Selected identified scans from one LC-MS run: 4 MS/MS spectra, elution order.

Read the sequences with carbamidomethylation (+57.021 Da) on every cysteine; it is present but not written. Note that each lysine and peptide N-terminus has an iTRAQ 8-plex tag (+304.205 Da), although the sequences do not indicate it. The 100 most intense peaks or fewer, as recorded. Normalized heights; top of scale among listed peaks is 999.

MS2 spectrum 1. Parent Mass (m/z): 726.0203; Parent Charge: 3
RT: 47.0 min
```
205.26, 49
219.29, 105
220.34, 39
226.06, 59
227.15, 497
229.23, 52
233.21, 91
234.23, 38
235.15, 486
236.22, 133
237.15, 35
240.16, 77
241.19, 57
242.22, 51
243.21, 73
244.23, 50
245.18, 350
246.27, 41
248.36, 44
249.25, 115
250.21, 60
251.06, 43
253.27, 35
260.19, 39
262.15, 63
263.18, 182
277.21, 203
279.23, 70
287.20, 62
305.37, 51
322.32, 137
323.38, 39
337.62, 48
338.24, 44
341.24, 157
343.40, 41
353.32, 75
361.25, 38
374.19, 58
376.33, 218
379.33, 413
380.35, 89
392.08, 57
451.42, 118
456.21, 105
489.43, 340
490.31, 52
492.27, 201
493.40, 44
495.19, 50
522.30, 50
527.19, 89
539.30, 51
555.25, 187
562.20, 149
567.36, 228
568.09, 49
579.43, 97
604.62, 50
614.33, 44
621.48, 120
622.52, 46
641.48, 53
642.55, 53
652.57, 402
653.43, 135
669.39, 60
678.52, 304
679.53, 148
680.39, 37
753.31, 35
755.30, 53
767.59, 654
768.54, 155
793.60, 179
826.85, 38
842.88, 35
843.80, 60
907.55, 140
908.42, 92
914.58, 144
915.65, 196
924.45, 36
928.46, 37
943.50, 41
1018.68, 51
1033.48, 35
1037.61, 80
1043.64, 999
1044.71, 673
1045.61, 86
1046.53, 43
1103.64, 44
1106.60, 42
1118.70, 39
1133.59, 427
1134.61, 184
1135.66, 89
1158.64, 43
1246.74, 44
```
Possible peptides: {"ALYDFEPENDGELGFR": "confident"}
Precursor mass error: -1.7 ppm
Ion assignments: b6 (1043.64); b6 isotope (1044.71); b4 (767.59); y10 (1133.59); y3 (379.33); b3 (652.57); b2 (489.43); y6 (678.52); y10^2 (567.36); b1 (376.33); y4 (492.27); y10 isotope (1134.61); y7 (793.60); b4 isotope (768.54); y6 isotope (679.53); b5 (914.58); y8 (907.55); y2 (322.32); b3 isotope (653.43); y5 (621.48); y8 isotope (908.42); y3 isotope (380.35); b2 isotope (490.31); y5 isotope (622.52); y4 isotope (493.40); y3-H2O (361.25)

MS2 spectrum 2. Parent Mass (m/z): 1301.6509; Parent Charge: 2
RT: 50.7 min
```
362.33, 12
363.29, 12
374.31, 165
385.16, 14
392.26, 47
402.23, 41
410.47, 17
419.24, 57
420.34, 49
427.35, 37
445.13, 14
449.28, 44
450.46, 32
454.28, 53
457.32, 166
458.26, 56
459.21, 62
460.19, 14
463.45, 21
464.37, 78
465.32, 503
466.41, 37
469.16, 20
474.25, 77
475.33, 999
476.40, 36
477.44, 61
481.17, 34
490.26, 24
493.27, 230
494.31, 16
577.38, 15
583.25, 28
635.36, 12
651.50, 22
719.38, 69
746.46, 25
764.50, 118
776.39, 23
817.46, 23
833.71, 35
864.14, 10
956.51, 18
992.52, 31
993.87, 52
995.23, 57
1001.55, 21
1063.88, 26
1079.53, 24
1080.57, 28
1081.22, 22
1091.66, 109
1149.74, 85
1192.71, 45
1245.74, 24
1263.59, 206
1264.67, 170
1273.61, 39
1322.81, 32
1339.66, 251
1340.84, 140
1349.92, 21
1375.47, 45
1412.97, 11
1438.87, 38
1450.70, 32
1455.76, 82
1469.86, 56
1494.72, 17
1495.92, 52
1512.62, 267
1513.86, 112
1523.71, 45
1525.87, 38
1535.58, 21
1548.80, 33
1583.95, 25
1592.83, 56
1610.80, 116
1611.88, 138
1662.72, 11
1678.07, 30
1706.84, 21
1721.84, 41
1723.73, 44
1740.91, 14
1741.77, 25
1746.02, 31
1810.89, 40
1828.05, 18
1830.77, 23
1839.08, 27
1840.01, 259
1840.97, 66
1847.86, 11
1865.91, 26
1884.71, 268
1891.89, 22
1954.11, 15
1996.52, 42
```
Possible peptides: {"STPEGSEVGDFLSLDLGGTNFR": "confident"}
Precursor mass error: +0.3 ppm
Ion assignments: b2-H2O (475.33); a2 (465.32); y12 (1339.66); b2 (493.27); b10 (1263.59); b10 isotope (1264.67); y12 isotope (1340.84); y7 (764.50); y15 or b13 (1610.80); b8 (1091.66); b4 (719.38); y3-NH3 (419.24); b1 (392.26); y11 (1192.71); b12 (1523.71); b14 (1723.73); y16-H2O (1721.84); a15 (1810.89); b2-H2O isotope (476.40); y18-H2O (1865.91); y7-H2O (746.46); y10 (1079.53); b5 (776.39); y14-NH3 (1494.72); b2 isotope (494.31)

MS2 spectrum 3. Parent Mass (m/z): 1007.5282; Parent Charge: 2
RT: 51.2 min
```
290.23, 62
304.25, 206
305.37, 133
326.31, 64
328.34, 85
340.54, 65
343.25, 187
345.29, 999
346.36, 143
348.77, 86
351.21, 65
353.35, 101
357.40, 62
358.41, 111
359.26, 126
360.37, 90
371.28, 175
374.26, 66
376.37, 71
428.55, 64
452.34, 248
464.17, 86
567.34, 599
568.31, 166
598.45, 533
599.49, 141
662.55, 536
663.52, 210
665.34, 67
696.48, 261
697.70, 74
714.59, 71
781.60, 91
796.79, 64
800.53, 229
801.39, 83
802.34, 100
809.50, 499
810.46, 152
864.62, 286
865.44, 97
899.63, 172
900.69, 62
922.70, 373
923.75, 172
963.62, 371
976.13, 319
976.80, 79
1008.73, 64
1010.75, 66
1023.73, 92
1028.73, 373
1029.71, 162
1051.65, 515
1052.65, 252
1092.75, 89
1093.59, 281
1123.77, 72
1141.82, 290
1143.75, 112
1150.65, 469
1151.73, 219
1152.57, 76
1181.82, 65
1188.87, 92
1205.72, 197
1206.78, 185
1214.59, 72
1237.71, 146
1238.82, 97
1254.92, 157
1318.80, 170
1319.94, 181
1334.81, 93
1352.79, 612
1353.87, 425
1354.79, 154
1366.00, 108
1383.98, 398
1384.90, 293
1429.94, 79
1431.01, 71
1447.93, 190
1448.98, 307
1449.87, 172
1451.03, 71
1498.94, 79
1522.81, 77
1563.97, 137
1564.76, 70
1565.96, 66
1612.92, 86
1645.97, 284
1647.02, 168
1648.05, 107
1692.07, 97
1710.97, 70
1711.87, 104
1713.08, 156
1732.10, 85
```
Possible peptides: {"FDEILEVSDGIM(+15.99)VAR": "confident"}
Precursor mass error: +1.1 ppm
Ion assignments: y3 (345.29); b9 (1352.79); b2 (567.34); y6 (662.55); b6 (1051.65); b4 (809.50); b7 (1150.65); b9 isotope (1353.87); b5 (922.70); y9 (963.62); y8 (864.62); b3 (696.48); b6 isotope (1052.65); b1 (452.34); b7 isotope (1151.73); y6 isotope (663.52); y11 (1205.72); y13 (1447.93); y11 isotope (1206.78); b5 isotope (923.75); y12 (1318.80); b2 isotope (568.31); b4 isotope (810.46); b8 (1237.71); y8 isotope (865.44); b8 isotope (1238.82); b9-H2O (1334.81); a6 (1023.73); a4 (781.60); y10 (1092.75); y3-NH3 (328.34); y13-H2O (1429.94); b11 (1522.81); y13-H2O isotope (1431.01)

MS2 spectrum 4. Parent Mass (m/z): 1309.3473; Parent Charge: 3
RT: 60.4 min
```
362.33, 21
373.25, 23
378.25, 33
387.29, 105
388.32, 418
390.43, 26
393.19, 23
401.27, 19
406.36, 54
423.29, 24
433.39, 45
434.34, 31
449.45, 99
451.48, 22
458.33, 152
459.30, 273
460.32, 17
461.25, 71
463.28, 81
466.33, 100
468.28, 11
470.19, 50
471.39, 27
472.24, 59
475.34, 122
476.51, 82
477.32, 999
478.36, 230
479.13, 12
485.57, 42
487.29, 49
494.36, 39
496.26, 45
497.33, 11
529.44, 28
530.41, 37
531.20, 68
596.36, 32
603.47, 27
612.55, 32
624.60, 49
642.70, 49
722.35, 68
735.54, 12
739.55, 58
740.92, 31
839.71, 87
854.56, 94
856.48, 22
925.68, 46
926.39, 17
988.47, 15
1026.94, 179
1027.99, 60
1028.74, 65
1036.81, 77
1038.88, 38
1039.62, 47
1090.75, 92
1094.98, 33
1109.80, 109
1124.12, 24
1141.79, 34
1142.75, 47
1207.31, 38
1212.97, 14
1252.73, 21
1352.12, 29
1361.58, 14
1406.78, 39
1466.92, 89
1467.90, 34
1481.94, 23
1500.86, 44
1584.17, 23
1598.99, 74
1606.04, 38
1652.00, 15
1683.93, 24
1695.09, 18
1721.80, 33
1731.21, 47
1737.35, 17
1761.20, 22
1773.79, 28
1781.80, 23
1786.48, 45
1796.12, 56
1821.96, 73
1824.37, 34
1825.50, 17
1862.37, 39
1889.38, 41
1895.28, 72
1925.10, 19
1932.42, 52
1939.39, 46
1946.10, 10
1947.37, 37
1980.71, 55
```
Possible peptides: {"TAFDDAIAELDTLNEDSYKDSTLIM(+15.99)QLLR": "confident"}
Precursor mass error: +1.9 ppm
Ion assignments: b2 (477.32); b2-H2O (459.30); b2 isotope (478.36); b8 (1109.80); a2 (449.45); b5 (854.56); y9 (1090.75); b11 (1466.92); b6^2 (463.28); b4 (739.55); b1 (406.36); b3 (624.60); b6 (925.68); b11 isotope (1467.90); y4 (529.44); y10^2 (603.47); y28^2 (1761.20); b2-H2O isotope (460.32)

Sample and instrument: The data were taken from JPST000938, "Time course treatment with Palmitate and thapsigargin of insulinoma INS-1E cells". The sample derives from Rattus rattus. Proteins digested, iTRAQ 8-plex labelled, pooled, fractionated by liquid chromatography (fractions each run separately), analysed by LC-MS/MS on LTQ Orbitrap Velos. Sample conditions: material: INS-1E insulinoma cells; strain: INS-1E. Digestion: trypsin. Measured on LTQ Orbitrap Velos (CID). The fragment scans are low resolution (about ±0.5 m/z).